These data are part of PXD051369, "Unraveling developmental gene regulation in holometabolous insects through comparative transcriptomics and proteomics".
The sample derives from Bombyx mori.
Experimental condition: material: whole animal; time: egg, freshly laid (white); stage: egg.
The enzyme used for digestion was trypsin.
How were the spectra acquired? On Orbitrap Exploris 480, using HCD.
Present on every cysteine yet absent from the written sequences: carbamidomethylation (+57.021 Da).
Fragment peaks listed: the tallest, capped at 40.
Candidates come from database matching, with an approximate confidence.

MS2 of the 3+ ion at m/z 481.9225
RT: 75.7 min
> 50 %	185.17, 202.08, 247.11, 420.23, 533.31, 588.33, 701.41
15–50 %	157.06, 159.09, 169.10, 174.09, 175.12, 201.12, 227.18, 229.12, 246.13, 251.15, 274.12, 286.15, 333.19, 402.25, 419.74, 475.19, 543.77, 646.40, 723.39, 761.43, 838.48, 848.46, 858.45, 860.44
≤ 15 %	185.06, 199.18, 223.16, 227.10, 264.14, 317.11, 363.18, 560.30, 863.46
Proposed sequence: QYSNLHLWVQR (prob. 0.99)
Elemental formula: C66H98N20O17
Calculated mass: 1442.7419 Da
Precursor error: +2.6 ppm
Backbone bonds with an ion: 6 of 10
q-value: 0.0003
Precursor neutral mass: 1442.746 Da
Order not shown by the fragments: Q1-S3, N4-L5, V9-Q10
Fragment assignments:
m/z 175.12: y1
m/z 402.25: y3
m/z 588.33: y4
m/z 701.41: y5
m/z 838.48: y6
m/z 419.74: y6++
m/z 533.31: y8++
m/z 286.15: y2-NH3
m/z 274.12: b2-H2O
m/z 475.19: b4-H2O
m/z 363.18: b6-H2O++
m/z 264.14: a2
m/z 159.09: imm(W)
Further peaks fit a co-eluting peptide: NSDLISWK/2 at m/z 481.75, with b2 202.08, b3 317.11, y2 333.19, y3 420.23, y5 646.40, y6 761.43, y7 848.46